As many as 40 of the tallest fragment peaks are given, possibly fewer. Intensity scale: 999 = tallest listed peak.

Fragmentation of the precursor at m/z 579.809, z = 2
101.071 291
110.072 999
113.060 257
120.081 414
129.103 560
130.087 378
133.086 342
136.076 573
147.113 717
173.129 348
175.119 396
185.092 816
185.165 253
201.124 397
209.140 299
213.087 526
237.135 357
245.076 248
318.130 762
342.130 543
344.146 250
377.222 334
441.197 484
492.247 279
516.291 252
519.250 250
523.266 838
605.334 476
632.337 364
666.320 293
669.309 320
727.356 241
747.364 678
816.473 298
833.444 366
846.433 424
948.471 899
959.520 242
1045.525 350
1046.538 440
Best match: IPDEVIDMVK [99%]
Explained intensity: 39%; Cleavages seen: 7 of 9; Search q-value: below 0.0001; Observed mass: 1157.603 Da; Residues the ladder does not order: E4-V5, M8-V9
Explained peaks: 948.471: y8 | 523.266: y9++ | 147.113: y1 | 129.103: y1-H2O | 342.130: internal-PDE | 441.197: internal-PDEV | 605.334: y5 | 130.087: y1-NH3 | 833.444: y7 | 1045.525: y9 | 377.222: y3 | 669.309: internal-PDEVID | 492.247: y4 | 344.146: internal-DEV

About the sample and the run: Taxon: Drosophila melanogaster. Digestion protease: trypsin. Acquired on Q Exactive with HCD.